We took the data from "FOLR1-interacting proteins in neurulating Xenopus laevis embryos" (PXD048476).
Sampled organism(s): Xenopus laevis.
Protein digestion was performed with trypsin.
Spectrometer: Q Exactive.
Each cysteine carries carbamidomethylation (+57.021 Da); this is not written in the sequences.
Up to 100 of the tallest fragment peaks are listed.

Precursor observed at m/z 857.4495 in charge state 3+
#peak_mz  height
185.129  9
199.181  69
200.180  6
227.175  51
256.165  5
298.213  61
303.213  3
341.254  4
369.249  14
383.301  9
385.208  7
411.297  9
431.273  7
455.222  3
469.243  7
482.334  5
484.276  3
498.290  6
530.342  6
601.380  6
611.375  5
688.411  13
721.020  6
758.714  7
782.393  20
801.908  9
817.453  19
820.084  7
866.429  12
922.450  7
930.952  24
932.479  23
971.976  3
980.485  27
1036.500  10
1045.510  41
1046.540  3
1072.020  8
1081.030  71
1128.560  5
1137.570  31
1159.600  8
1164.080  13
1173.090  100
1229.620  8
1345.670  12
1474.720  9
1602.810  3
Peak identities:
mz,ion
303.21,y2
431.27,y3
530.34,y4
601.38,y5
688.41,y6
817.45,y7
932.48,y8
1159.60,y10
1345.67,y12
1474.72,y13
1602.81,y14
801.91,y14^2
866.43,y15^2
930.95,y16^2
980.49,y17^2
227.18,b2
298.21,b3
411.30,b4
482.33,b5
611.38,b6
971.98,y17-NH3^2
1036.50,y18-NH3^2
1072.02,y19-NH3^2
1128.56,y20-NH3^2
1164.08,y21-NH3^2
199.18,a2
383.30,a4
185.13,int IA
256.17,int ALA
369.25,int IALA
385.21,int ALAE
Candidates:
- IIALAEVEEKEGENLDESAVQKR: 99%
PTMs: none
Elemental formula: C109H184N30O41
Mass error: +1.2 ppm
Share of listed intensity explained: 58%
Backbone bonds with an ion: 18 of 22
Measured neutral mass: 2569.327 Da